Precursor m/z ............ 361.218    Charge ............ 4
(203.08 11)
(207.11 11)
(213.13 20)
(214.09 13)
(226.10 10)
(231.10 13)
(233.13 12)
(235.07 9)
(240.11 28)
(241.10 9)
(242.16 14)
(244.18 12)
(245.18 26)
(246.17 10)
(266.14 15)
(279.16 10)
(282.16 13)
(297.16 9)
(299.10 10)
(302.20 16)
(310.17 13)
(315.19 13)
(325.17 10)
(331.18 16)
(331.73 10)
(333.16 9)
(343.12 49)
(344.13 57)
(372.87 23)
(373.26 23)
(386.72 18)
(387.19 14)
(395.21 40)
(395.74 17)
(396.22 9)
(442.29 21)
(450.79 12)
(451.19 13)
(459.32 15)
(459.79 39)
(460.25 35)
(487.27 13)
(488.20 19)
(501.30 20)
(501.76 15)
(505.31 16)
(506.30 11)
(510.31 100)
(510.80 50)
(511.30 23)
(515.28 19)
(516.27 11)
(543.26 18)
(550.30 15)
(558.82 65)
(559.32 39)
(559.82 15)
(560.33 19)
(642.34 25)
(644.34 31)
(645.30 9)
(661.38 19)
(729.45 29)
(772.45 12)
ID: IVLPTEKTTGARR [0.99]
Modifications: none | Monoisotopic mass: 1440.8413 Da | Share of listed intensity explained: 24% | Protein: Deoxynucleotidyltransferase terminal-interacting protein 2 (DNTTIP2, Q5QJE6) | Location: 153-165 | Precursor neutral mass: 1440.843 Da | Order not shown by the fragments: I1-V2, G10-R13
Explained peaks: 459.32 y4, 661.38 y6, 395.21 y7++, 459.79 y8++, 510.31 y9++, 558.82 y10++, 213.13 b2, 331.18 y2 or y6++

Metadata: Sample source (organism): Homo sapiens. Streptavidin-agarose affinity purification of biotinylated proteins from one 15 cm dish; on-bead tryptic digestion; LC-MS/MS on LTQ Orbitrap with 45 or 60 min gradients; MaxQuant analysis. Sample conditions: strain: HEK293A; material: cells; genotype: co-transfected NTD-RRP1B and CTD-PP1g split TurboID; treatment: biotin labeling; time: 4 h biotin labeling; extract: streptavidin affinity purification, on-bead digestion. The peptides come from proteins digested with trypsin. Mass spectrometer LTQ Orbitrap, fragmentation HCD. Fragment m/z values are accurate only to about 0.5.